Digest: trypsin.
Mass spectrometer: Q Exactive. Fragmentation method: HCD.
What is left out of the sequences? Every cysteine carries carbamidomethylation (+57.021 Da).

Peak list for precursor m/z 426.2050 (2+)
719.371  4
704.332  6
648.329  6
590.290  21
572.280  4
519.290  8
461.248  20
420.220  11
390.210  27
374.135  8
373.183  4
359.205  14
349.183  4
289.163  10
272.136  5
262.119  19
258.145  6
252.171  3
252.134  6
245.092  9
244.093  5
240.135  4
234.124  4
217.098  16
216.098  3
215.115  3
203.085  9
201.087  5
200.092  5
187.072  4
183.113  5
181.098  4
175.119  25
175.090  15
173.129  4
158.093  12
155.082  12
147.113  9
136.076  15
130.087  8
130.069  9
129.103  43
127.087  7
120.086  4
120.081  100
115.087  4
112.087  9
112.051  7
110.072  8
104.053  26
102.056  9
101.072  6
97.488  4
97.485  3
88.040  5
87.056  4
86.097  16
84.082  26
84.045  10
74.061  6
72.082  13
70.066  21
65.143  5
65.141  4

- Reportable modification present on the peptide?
  Negative.

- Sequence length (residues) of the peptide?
  Number of residues: 8.

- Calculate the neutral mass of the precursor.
  850.395 Da, obtained as 2 × (m/z − 1.00728).

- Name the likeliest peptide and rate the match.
  FNEATGGR, probability 99%

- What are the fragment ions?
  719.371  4 ?
704.332  6 y7
648.329  6 ?
590.290  21 y6
572.280  4 y6-18
519.290  8 ?
461.248  20 y5
420.220  11 ?
390.210  27 y4
374.135  8 b3-17
373.183  4 y4-17
359.205  14 ?
349.183  4 ?
289.163  10 y3
272.136  5 y3-17
262.119  19 b2
258.145  6 ?
252.171  3 ?
252.134  6 ?
245.092  9 b2-17
244.093  5 ?
240.135  4 ?
234.124  4 a2
217.098  16 ?
216.098  3 int. TGG
215.115  3 y2-17
203.085  9 ?
201.087  5 ?
200.092  5 ?
187.072  4 ?
183.113  5 ?
181.098  4 ?
175.119  25 y1
175.090  15 ?
173.129  4 ?
158.093  12 y1-17
155.082  12 ?
147.113  9 ?
136.076  15 ?
130.087  8 ?
130.069  9 ?
129.103  43 ?
127.087  7 ?
120.086  4 ?
120.081  100 imm(F)
115.087  4 ?
112.087  9 imm(R-17)
112.051  7 ?
110.072  8 ?
104.053  26 ?
102.056  9 imm(E)
101.072  6 ?
97.488  4 ?
97.485  3 ?
88.040  5 ?
87.056  4 imm(N)
86.097  16 ?
84.082  26 ?
84.045  10 imm(E-18)
74.061  6 imm(T)
72.082  13 ?
70.066  21 ?
65.143  5 ?
65.141  4 ?

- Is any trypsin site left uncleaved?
  No, none.

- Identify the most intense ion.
  m/z 120.081 is due to imm(F), that is, the immonium ion of phenylalanine.

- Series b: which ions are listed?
  b2.